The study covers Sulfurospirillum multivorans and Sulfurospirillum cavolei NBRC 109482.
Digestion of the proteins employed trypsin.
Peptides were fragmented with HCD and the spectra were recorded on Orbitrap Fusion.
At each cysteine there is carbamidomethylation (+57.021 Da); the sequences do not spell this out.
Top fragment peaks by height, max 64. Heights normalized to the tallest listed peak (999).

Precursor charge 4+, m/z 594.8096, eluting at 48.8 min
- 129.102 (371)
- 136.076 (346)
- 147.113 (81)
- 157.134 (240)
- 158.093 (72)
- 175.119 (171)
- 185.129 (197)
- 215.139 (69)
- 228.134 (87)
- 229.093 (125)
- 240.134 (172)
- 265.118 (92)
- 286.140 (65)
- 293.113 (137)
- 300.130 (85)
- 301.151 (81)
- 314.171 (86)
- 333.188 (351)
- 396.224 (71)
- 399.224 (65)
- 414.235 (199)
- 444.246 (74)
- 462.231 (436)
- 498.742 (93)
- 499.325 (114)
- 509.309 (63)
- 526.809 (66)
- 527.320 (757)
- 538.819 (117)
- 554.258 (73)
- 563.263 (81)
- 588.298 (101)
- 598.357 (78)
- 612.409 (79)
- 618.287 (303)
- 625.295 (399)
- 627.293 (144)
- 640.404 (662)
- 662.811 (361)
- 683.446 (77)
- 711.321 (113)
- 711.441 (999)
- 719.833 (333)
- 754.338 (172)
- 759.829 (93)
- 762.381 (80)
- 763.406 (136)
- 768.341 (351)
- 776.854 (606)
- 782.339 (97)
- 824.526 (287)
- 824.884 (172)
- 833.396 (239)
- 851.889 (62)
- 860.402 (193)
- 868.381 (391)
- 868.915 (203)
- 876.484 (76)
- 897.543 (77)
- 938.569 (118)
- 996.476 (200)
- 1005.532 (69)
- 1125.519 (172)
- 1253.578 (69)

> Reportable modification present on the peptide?
No.

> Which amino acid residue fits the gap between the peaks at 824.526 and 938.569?
Spacing 114.043 -> asparagine (N), residue mass 114.043.

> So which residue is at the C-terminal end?
It is arginine (R).

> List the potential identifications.
KGDLLLALNNAQEKNEYESAR [very high]

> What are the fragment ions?
136.076	imm(Y)
157.134	int(LA-CO)
158.093	y1-NH3
175.119	y1
185.129	int(LA)
228.134	int(LN)
229.093	int(NN)
265.118	int(EY-CO)
286.140	int(GDL)
293.113	int(EY)
300.130	int(NNA)
301.151	b3
333.188	y3
396.224	b4-H2O
399.224	int(GDLL)
414.235	b4
462.231	y4
498.742	y8^2
499.325	a5
509.309	b5-H2O
526.809	b10^2
527.320	b5
554.258	y9-H2O^2
563.263	y9^2
612.409	a6
618.287	y10-H2O^2
625.295	y5
627.293	y10^2
640.404	b6
662.811	y11^2
683.446	a7
711.321	y12-NH3^2
711.441	b7
719.833	y12^2
754.338	y6
768.341	y13-NH3^2
776.854	y13^2
824.526	b8
824.884	y14-NH3^2
833.396	y14^2
860.402	y15-NH3^2
868.381	y7
868.915	y15^2
938.569	b9
996.476	y8
1125.519	y9
1253.578	y10